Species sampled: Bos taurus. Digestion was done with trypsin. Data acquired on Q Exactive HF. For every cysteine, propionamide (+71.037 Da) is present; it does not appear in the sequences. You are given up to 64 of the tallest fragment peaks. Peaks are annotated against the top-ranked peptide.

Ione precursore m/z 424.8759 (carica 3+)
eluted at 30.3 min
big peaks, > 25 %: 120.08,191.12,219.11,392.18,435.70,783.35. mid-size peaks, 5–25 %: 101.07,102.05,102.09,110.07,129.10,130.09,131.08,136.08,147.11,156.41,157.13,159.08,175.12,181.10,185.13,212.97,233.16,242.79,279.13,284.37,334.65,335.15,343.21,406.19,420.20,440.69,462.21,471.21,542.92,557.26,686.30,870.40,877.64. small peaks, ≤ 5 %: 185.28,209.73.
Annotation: 102.05 imm. E, 110.07 imm. H, 120.08 imm. F, 131.08 int AS-CO, 157.13 int LA-CO, 159.08 int AS, 175.12 y1, 185.13 int LA, 191.12 a2, 219.11 b2, 279.13 y4^2, 334.65 y5-H2O^2, 392.18 y6^2, 420.20 y3, 435.70 y7^2, 462.21 y8-H2O^2, 471.21 y8^2, 557.26 y4, 686.30 y5, 783.35 y6
Likeliest peptide: AFLASPEHMNR (prob. 99%)
Mods: none; Molecular formula: C55H85N17O16S; Share of listed intensity explained: 75%; Cleavages seen: 8 of 10; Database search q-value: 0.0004; Protein's organism: Bos taurus; Residues whose order the peaks leave open: A1-F2, M9-N10